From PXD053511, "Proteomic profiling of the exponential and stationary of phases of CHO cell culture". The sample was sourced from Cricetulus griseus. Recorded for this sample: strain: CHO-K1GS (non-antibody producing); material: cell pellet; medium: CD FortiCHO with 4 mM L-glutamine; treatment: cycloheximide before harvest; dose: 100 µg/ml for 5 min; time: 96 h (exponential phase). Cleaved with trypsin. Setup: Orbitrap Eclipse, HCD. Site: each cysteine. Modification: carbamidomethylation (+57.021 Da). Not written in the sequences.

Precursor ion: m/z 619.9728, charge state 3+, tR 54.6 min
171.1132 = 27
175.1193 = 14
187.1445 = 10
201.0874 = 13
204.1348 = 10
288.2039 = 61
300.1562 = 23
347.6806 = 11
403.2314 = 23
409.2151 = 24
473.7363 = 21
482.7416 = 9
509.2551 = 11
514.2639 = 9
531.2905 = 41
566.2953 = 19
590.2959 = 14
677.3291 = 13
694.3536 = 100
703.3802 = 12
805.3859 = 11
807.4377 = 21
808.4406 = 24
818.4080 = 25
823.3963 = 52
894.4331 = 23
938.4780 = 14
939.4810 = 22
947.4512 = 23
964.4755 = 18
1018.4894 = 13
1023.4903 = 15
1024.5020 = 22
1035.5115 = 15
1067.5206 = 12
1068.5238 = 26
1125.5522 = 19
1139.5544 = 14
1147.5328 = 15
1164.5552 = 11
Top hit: QLVHELDEAEYQDIR
Confidence in the match: 99%
Formula: C80H124N22O29
Theoretical neutral mass: 1856.8905 Da
Precursor error: +3.3 ppm
Explained intensity: 68%
Cleavages seen: 7 of 14
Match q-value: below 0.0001
Peak identities: y1+ (175.1193), y2+ (288.2039), y3+ (403.2314), y4+ (531.2905), y5+ (694.3536), y5++ (347.6806), y6+ (823.3963), y7+ (894.4331), b8+ (964.4755), b8++ (482.7416), b9+ (1035.5115), b10+ (1164.5552), y4-NH3+ (514.2639), y5-NH3+ (677.3291), y6-H2O+ (805.3859), b5-NH3+ (590.2959), b6-NH3+ (703.3802), b7-NH3+ (818.4080), b7-H2O++ (409.2151), b8-NH3+ (947.4512), b8-H2O++ (473.7363), b9-NH3+ (1018.4894), b9-H2O++ (509.2551), b10-NH3+ (1147.5328), int(EA) (201.0874)
Likely co-fragmented peptide: VAEMLQSFQGK (2+, m/z 619.32): b2+ (171.1132), y2+ (204.1348), b3+ (300.1562), y5+ (566.2953), y7+ (807.4377), y8+ (938.4780), y9+ (1067.5206)